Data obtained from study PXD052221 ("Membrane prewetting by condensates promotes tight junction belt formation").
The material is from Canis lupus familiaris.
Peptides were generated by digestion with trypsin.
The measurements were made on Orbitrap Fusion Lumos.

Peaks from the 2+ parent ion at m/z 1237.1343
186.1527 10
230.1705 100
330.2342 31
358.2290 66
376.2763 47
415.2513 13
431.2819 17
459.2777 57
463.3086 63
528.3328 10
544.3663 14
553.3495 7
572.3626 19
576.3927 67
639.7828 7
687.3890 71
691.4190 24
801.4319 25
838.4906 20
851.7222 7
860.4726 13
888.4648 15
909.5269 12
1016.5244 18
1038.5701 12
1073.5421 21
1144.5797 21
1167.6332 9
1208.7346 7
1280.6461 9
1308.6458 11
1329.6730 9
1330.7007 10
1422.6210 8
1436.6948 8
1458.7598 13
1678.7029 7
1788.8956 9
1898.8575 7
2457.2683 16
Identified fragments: 230.1705 (tag ion); 330.2342 (a1); 358.2290 (b1); 376.2763 (y1); 431.2819 (a2); 459.2777 (b2); 463.3086 (y2); 544.3663 (a3); 572.3626 (b3); 576.3927 (y3); 687.3890 (b4); 691.4190 (y4); 801.4319 (b5); 838.4906 (y5); 860.4726 (a6); 888.4648 (b6); 909.5269 (y6); 1016.5244 (b7); 1038.5701 (y7); 1073.5421 (b8); 1144.5797 (b9)
Peptide call: (+229.16)-QTIDNSQGAYQEAFDISK(+229.16)
ID confidence: almost certain, 99%
Mods: a TMT 6/10/11-plex tag on the N-terminus and a TMT 6/10/11-plex tag on K18
Theoretical neutral mass: 2472.2538 Da
Intensity explained: 81%
Backbone bonds with an ion: 16 of 17
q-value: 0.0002
Neutral mass: 2472.254 Da